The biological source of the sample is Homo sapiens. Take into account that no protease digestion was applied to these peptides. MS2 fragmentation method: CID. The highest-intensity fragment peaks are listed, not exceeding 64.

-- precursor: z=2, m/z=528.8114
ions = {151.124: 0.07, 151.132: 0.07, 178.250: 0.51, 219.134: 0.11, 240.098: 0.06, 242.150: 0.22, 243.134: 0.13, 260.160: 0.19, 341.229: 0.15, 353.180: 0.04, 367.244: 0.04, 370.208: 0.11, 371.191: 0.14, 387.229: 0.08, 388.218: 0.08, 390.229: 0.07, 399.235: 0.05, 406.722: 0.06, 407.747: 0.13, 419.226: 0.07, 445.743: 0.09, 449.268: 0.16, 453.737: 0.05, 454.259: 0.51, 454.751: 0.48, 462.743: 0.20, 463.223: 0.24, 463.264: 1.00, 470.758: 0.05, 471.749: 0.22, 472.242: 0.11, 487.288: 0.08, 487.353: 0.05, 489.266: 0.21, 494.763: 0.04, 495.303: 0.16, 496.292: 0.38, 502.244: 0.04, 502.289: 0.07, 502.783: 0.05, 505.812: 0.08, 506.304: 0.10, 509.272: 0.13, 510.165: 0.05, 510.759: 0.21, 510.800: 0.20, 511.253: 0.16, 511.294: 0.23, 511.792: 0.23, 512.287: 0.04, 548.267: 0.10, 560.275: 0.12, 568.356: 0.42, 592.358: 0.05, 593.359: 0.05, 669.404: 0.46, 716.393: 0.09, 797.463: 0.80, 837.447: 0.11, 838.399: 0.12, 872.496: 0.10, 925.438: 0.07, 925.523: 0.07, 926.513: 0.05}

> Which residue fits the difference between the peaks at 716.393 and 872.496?
Gap of 156.103 observed, consistent with residue mass 156.101 for arginine (R).

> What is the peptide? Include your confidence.
IARNLTQQL [99%]

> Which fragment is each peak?
  260.160 y2
  388.218 y3
  489.266 y4
  716.393 y6
  872.496 y7
  341.229 b3
  568.356 b5
  669.404 b6
  797.463 b7
  399.235 b7++
  925.523 b8
  463.264 b8++
  242.150 y2-H2O
  243.134 y2-NH3
  370.208 y3-H2O
  371.191 y3-NH3
  472.242 y4-NH3
  926.513 y8-NH3
  219.134 b4-H2O++
  390.229 b7-H2O++
  454.259 b8-H2O++
  454.751 b8-NH3++
Probably mixed in: LPRQPPM[+15.9949]SL (2+), giving b3 367.244, y4 463.223, b4 495.303, y5 560.275, b5 592.358